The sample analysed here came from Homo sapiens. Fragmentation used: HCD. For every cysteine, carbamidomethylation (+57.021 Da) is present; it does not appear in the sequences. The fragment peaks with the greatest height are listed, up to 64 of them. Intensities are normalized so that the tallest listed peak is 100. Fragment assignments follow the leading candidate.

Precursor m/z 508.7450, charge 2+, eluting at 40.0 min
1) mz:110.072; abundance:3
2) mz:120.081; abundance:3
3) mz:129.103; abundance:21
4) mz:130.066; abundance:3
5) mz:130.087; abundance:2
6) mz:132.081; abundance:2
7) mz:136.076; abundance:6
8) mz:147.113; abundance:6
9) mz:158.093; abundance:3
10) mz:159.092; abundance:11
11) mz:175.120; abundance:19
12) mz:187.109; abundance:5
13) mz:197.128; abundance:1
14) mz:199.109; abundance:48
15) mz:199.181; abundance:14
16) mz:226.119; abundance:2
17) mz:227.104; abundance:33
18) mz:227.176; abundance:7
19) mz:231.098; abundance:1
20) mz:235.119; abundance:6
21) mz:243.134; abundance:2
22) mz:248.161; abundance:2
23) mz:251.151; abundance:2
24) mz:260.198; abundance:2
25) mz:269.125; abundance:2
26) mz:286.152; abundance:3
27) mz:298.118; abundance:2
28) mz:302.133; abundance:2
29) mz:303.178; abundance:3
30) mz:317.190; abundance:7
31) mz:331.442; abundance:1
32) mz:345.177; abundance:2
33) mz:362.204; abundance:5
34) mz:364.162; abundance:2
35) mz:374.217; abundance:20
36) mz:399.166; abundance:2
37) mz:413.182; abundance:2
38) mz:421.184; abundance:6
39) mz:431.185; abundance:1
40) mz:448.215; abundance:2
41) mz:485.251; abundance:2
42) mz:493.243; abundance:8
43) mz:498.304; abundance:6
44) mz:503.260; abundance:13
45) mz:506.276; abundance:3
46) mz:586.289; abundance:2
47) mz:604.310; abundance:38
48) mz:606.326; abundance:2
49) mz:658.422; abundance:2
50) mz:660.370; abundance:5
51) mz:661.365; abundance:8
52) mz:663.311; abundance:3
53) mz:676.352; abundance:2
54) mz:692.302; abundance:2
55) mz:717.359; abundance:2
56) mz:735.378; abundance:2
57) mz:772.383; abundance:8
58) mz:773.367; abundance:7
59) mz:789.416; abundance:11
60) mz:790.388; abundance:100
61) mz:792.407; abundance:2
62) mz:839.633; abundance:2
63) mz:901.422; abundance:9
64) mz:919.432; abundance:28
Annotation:
y1 +R: 175.120
y2 +Q: 303.178
y3 +A: 374.217
y4 +E: 503.260
y5 +T: 604.310
y6 +W: 790.388
y7 +E: 919.432
b2 +PE: 227.104
b3 +W: 413.182
y1-NH3: 158.093
y2-NH3: 286.152
y4-H2O: 485.251
y6-H2O: 772.383
y6-NH3: 773.367
y7-H2O: 901.422
a2: 199.109
internal TE: 231.098
imm. W: 159.092
Assignment: PEWTEAQR
Reliability: almost certain, 99%
PTMs: none | Elemental formula: C44H65N13O15 | Monoisotopic mass: 1015.4723 Da | Intensity explained: 66% | Protein's organism: Homo sapiens | Measured neutral mass: 1015.475 Da